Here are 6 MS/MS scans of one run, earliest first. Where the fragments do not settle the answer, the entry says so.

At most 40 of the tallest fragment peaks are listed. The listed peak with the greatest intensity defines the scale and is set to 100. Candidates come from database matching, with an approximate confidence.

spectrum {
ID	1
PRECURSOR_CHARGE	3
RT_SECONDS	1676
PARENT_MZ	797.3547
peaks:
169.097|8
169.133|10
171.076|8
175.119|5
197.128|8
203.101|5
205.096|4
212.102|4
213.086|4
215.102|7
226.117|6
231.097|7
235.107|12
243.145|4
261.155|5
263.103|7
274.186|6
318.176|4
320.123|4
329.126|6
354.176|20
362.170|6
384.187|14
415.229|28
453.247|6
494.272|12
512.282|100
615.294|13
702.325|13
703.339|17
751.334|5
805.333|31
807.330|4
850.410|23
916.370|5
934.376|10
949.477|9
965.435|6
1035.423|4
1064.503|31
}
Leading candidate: VPAGQSYFVDFGSTECSCPPGGGK
Conf.: near certain
Precursor mass error: +2.8 ppm; Order taken from the database: V1-P2, A3-Q5, S6-Y7, F11-S13, G22-K24
What each peak is:
y3 +GGK 261.155
y4 +G 318.176
y5 +P 415.229
y6 +P 512.282
y7 +C 615.294
y8 +S 702.325
y9 +C 805.333
y10 +E 934.376
y11 +T 1035.423
b2 +VP 197.128
b5 +AGQ 453.247
b7 +SY 703.339
b8 +F 850.410
b9 +V 949.477
b10 +D 1064.503
y3-H2O 243.145
y10-H2O 916.370
a2 169.133
internal PA 169.097
internal TE-CO 203.101
internal FG 205.096
internal PGG 212.102
internal TE-H2O 213.086
internal VD 215.102
internal PAG 226.117
internal TE 231.097
internal DF-CO 235.107
internal DF 263.103
internal DFG 320.123
internal PAGQ 354.176
internal FVD 362.170

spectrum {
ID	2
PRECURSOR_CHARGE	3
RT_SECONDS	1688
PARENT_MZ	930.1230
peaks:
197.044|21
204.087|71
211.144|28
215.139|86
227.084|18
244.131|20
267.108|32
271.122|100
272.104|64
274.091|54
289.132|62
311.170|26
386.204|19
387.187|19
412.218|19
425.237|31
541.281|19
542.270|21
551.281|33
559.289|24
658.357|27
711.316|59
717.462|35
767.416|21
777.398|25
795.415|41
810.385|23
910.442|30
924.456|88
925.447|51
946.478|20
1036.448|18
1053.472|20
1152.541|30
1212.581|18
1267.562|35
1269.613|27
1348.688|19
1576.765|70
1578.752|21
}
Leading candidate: C[Carbamidomethyl]KPVNTFVHEPLVDVQN[Deamidated]VC[Carbamidomethyl]FQEK
Conf.: likely
Could also be: C[Carbamidomethyl]KPVNTFVHEPLVDVQ[Deamidated]NVC[Carbamidomethyl]FQEK (long shot)
Too few site-determining ions to place the modification firmly.
What each peak is (first sequence):
y4 551.281
y5 +C[Carbamidomethyl] 711.316
y6 +V 810.385
y8 +QN[Deamidated] 1053.472
y9 +V 1152.541
y10 +D 1267.562
y13 +PLV 1576.765
b2 +C[Carbamidomethyl]K 289.132
b8 946.478
b9 2+ +H 542.270
b10 +E 1212.581
y3-H2O 386.204
y3-NH3 387.187
y8-NH3 1036.448
b2-H2O 271.122
b2-NH3 272.104
p-NH3 3+ 924.456
internal PL 211.144
internal HE 267.108
internal PVN 311.170
internal PVNT 412.218
internal PLVD 425.237
internal PVNTF 559.289
internal PVNTFV 658.357

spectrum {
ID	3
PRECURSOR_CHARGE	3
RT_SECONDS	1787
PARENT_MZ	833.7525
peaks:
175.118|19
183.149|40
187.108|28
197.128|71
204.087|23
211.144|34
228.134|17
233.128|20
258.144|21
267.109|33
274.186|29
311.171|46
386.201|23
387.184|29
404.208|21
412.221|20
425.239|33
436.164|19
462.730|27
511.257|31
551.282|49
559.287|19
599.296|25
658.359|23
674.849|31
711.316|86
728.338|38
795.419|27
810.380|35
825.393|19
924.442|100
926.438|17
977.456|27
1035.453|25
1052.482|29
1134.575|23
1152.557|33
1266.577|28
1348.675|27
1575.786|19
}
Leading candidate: PVNTFVHEPLVDVQNVC[Carbamidomethyl]FQEK
Conf.: near certain
Precursor mass error: +3.7 ppm; Order taken from the database: P1-V2, Q19-K21
What each peak is:
y3 +QEK 404.208
y4 +F 551.282
y5 +C[Carbamidomethyl] 711.316
y6 +V 810.380
y8 +QN 1052.482
y10 +DV 1266.577
b2 +PV 197.128
b3 +N 311.171
b4 +T 412.221
b5 +F 559.287
b6 +V 658.359
b7 +H 795.419
b8 +E 924.442
b8 2+ 462.730
b9 2+ +P 511.257
b10 +L 1134.575
b12 +VD 1348.675
b12 2+ 674.849
b14 +VQ 1575.786
y2-H2O 258.144
y3-H2O 386.201
y3-NH3 387.184
y8-NH3 1035.453
internal PL-CO 183.149
internal PL 211.144
internal VQ 228.134
internal HE 267.109
internal PLVD 425.239
internal C[Carbamidomethyl]FQ 436.164

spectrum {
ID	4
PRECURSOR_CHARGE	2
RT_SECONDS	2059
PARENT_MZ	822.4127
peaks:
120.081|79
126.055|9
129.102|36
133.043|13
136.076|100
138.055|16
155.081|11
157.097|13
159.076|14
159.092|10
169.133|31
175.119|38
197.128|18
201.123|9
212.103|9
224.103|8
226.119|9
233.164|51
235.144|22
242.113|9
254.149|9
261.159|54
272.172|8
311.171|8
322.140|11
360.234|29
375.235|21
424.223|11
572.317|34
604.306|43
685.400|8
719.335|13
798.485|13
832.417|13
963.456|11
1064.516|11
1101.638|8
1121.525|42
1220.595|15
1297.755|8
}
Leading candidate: FLYVGTMLDGGDLSR
Conf.: near certain
Precursor mass error: +5.1 ppm; Cleavage: one end was not made by the enzyme; Order taken from the database: F1-L2, G5-T6, G10-D12, L13-S14
What each peak is:
y1 +R 175.119
y3 +LS 375.235
y6 +GGD 604.306
y7 +D 719.335
y8 +L 832.417
y9 +M 963.456
y11 +GT 1121.525
y12 +V 1220.595
b2 +FL 261.159
b3 +Y 424.223
a2 233.164
internal VG-CO 129.102
internal VG 157.097
internal GT 159.076
internal LS 201.123
imm F 120.081
imm Y 136.076

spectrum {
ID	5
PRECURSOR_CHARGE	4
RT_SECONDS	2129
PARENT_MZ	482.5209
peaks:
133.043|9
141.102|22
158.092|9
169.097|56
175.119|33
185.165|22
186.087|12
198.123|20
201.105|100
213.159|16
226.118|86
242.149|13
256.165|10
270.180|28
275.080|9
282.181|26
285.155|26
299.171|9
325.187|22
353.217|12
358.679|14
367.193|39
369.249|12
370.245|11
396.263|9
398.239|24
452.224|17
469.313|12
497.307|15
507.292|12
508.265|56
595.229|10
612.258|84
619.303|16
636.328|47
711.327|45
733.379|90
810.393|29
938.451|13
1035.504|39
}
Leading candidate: VLQGVLPALPQVVC[Carbamidomethyl]NYR selected as M+1
Conf.: near certain
Order taken from the database: V1-L2, Q3-G4, L6-L9, N15-Y16
What each peak is:
y1 +R 175.119
y3 +NY 452.224
y4 +C[Carbamidomethyl] 612.258
y5 +V 711.327
y6 +V 810.393
y7 +Q 938.451
y8 +P 1035.504
b2 +VL 213.159
b4 +QG 398.239
b5 +V 497.307
y1-NH3 158.092
y4-NH3 595.229
a2 185.165
a4 370.245
a5 469.313
internal GVL 270.180
internal LPA 282.181
internal QGV 285.155
internal LQG 299.171
internal PQV 325.187
internal PALPQ 507.292
imm C(cam) 133.043

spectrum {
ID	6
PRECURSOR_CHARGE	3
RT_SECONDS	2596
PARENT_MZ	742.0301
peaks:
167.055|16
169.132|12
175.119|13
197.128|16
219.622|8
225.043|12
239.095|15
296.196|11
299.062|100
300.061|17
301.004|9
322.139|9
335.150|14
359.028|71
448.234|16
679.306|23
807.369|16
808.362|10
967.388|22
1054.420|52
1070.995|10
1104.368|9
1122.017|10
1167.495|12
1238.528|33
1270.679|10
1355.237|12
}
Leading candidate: GVNPVVSYAVALSC[Carbamidomethyl]QC[Carbamidomethyl]ALC[Carbamidomethyl]R
Conf.: very likely
Precursor mass error: +3.9 ppm; Order taken from the database: G1-V10, C16-A17
What each peak is:
y1 +R 175.119
y2 +C[Carbamidomethyl] 335.150
y3 +L 448.234
y5 +C[Carbamidomethyl]A 679.306
y6 +Q 807.369
y7 +C[Carbamidomethyl] 967.388
y8 +S 1054.420
y9 +L 1167.495
y10 +A 1238.528
internal PVV 296.196
internal SYA 322.139

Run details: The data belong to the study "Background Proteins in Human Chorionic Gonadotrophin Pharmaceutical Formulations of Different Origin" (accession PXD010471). Species sampled: Homo sapiens. Proteins were cut into peptides with trypsin. Recorded with HCD fragmentation (instrument: Q Exactive).